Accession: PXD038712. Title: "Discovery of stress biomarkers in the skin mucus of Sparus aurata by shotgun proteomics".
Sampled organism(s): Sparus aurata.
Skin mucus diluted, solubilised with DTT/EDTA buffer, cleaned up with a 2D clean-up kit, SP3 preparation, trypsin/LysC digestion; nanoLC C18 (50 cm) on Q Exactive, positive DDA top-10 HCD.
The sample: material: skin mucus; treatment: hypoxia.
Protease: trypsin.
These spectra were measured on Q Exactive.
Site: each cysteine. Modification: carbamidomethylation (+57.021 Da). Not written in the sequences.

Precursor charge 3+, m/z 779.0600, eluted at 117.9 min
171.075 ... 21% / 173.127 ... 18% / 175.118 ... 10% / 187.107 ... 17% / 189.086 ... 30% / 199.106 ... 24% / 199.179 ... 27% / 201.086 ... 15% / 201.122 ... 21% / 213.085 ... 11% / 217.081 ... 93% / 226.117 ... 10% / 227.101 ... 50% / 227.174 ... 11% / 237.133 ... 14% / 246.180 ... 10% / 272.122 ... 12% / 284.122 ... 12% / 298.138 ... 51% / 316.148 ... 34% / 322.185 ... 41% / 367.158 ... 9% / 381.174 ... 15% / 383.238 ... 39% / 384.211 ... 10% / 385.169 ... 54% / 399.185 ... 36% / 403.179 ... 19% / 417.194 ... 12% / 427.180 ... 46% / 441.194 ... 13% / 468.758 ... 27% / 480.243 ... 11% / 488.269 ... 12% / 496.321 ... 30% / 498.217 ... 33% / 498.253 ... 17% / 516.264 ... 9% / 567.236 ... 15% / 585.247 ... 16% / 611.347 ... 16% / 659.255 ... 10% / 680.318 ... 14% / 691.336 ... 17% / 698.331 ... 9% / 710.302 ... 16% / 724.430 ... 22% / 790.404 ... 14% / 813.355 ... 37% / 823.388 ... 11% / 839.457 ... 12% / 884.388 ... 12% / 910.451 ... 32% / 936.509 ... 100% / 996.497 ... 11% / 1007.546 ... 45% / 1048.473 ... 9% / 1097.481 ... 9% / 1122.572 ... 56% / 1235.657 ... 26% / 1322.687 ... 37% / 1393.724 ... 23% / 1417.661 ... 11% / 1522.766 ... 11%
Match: TDVSLPEAEASLDAPDIDIHVK
Confidence: near certain
Modifications: none
Monoisotopic mass: 2334.1591 Da
Error: -0.4 ppm
Intensity explained: 74%
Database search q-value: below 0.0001
From protein: AHNAK nucleoprotein (AHNAK, A0A671VWS5)
Taxon: Sparus aurata
Order taken from the database: T1-D2, P6-A8, V21-K22
Peaks accounted for:
246.180  y(2)
383.238  y(3)
496.321  y(4)
611.347  y(5)
724.430  y(6)
839.457  y(7)
936.509  y(8)
468.758  y(8)^2
1007.546  y(9)
1122.572  y(10)
1235.657  y(11)
1322.687  y(12)
1393.724  y(13)
1522.766  y(14)
910.451  y(17)^2
217.081  b(2)
316.148  b(3)
403.179  b(4)
516.264  b(5)
298.138  b(3)-H2O
385.169  b(4)-H2O
498.253  b(5)-H2O
189.086  a(2)
488.269  a(5)
173.127  internal-SL-CO
187.107  internal-VS
199.106  internal-PE-CO
201.086  internal-EA
201.122  internal-SL
213.085  internal-PD
227.101  internal-PE
237.133  internal-HV
272.122  internal-AEA
284.122  internal-DAP
427.180  internal-PEAE
441.194  internal-PDID
498.217  internal-PEAEA
585.247  internal-PEAEAS
691.336  internal-PDIDIH